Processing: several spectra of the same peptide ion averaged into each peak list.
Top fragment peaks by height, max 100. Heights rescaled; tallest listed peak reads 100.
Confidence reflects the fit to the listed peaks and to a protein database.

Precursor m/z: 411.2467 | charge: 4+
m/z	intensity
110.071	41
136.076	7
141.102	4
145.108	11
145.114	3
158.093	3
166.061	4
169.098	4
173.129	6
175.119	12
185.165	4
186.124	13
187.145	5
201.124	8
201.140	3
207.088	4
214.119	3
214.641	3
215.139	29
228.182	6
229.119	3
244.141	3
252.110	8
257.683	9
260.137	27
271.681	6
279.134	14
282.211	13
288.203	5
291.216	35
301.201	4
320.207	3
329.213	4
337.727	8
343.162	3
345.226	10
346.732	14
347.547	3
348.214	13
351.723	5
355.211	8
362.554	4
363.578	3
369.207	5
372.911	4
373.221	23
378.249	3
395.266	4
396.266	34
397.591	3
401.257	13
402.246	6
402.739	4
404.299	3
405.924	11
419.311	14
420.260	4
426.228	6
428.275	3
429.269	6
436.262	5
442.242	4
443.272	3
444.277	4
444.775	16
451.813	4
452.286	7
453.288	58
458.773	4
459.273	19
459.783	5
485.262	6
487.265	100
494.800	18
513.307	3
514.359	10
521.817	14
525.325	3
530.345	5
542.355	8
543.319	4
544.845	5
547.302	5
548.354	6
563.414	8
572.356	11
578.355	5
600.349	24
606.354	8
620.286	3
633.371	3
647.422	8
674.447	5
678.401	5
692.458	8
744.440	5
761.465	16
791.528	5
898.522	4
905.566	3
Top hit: [iTRAQ4plex]-DINIHNVEK[iTRAQ4plex]K[iTRAQ4plex] [99%]
Intensity explained: 59% | Bond coverage: 9 of 9
Fragment matches: {"Imm-H": 110.071, "whole tag": 145.108, "internal NV-CO": 186.124, "internal VE-CO": 201.124, "internal NV": 214.119, "internal VE": 229.119, "internal HN": 252.110, "b(1)": 260.137, "y(2)++": 282.211, "y(1)": 291.216, "y(3)-H2O++": 337.727, "internal NVE": 343.162, "a(2)": 345.226, "y(3)++": 346.732, "y(6)+++": 348.214, "b(2)-H2O": 355.211, "b(5)++": 369.207, "b(2)": 373.221, "y(4)++": 396.266, "internal EK[iTRAQ4plex]": 402.246, "b(6)++": 426.228, "y(5)-NH3++": 444.775, "y(5)++": 453.288, "a(3)": 459.273, "b(3)": 487.265, "y(6)-NH3++": 513.307, "y(6)++": 521.817, "y(2)": 563.414, "a(4)": 572.356, "y(7)++": 578.355, "b(4)": 600.349, "y(3)-H2O": 674.447, "y(3)": 692.458, "y(4)": 791.528, "y(5)": 905.566}

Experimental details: The sample was taken from Plasmodium falciparum. Fragmented by HCD.